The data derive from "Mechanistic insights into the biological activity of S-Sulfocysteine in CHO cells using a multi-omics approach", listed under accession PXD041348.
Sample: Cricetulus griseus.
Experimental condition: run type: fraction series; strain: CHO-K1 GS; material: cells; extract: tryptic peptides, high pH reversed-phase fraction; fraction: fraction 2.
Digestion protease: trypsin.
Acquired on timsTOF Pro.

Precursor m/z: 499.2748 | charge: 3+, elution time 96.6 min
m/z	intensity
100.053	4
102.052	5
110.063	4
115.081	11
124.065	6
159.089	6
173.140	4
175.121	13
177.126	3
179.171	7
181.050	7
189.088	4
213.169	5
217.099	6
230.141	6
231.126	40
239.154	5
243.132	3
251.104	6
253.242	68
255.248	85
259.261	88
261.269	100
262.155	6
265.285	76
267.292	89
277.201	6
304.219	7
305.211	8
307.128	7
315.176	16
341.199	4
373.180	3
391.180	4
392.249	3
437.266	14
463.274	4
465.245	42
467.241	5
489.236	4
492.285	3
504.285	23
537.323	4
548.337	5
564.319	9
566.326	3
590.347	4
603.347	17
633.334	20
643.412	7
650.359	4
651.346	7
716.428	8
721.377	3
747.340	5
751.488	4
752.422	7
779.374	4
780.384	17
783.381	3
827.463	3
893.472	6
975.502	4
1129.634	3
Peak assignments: 175.121 is y1, 262.155 is y2, 373.180 is y3-18, 465.245 is b1, 504.285 is y4, 564.319 is b2, 603.347 is y5, 633.334 is b3-18, 651.346 is b3, 716.428 is y6, 780.384 is b4, 827.463 is y7-18, 893.472 is b5
First choice: (+304.21)-C(+57.02)VSELVIESR
Conf.: 99%
Molecular formula: C57[13C]7H111N15[15N]2O21S
Theoretical neutral mass: 1494.8037 Da
Mass error: -0.7 ppm
Matched intensity: 18%